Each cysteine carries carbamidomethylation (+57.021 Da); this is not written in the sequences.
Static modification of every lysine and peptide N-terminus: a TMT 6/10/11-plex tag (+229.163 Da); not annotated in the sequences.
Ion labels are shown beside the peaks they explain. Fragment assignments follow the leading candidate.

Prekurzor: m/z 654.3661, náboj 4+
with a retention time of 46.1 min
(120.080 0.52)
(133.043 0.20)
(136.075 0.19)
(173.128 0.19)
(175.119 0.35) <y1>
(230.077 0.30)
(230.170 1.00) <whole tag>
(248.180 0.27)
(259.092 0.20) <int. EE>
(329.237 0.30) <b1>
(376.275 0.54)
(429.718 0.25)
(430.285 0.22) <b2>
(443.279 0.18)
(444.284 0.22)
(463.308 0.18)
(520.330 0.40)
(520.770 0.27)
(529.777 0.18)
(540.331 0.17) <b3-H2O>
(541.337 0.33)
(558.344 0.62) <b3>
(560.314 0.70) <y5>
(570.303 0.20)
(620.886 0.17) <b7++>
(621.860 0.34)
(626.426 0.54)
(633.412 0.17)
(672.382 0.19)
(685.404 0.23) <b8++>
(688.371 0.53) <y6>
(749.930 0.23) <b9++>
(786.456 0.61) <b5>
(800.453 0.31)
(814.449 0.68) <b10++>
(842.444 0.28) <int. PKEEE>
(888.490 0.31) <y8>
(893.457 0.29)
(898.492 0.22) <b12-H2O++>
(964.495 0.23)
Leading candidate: VTQLDPKEEEVSLQGINTR
Estimated probability: 99%
Formula: C107[13C]8H194N28[15N]2O38; Theoretical neutral mass: 2613.4379 Da; Precursor error: -1.0 ppm; Matched intensity: 51%; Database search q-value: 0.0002; Protein: Actin-binding protein WASF2 (WASF2, Q9Y6W5); Species: Homo sapiens; Order not fixed by the main ion series: L4-D5, P6-K7, S12-L13, G15-T18

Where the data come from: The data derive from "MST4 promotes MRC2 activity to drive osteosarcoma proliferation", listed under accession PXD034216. Derived from Homo sapiens. Experimental condition: strain: SaOS-2; material: osteosarcoma cells; tmt mix: MST4 overexpression and empty vector control, three replicates each. Digestion was done with trypsin. Note that the data were acquired on Orbitrap Fusion with HCD fragmentation.